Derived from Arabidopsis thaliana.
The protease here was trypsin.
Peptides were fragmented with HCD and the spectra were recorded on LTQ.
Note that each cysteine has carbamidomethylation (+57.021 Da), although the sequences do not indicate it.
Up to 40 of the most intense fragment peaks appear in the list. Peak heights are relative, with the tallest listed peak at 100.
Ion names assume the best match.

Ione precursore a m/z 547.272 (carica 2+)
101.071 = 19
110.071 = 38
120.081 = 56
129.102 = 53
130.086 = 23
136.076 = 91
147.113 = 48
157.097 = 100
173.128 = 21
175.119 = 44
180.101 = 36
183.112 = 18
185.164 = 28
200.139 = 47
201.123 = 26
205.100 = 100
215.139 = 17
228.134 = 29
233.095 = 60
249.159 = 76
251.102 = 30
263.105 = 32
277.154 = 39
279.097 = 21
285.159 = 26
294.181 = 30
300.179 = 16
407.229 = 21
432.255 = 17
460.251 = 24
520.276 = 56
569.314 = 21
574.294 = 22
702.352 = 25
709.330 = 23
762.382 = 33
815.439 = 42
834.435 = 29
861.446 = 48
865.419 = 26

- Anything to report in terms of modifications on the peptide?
  No reportable modification.

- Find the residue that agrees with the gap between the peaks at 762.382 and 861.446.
  Subtraction gives 99.064, which matches the residue mass of valine (V) (99.068).

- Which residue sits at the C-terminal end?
  K, that is, lysine.

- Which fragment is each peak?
  - 205.100: a2
- 233.095: b2
- 120.081: imm(F)
- 520.276: y4
- 129.102: y1-H2O
- 147.113: y1
- 861.446: y7
- 277.154: y2-NH3
- 762.382: y6
- 294.181: y2
- 130.086: y1-NH3
- 101.071: imm(Q)

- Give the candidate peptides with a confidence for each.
  TMVNQPEFK
Assignment confidence: almost certain, 99%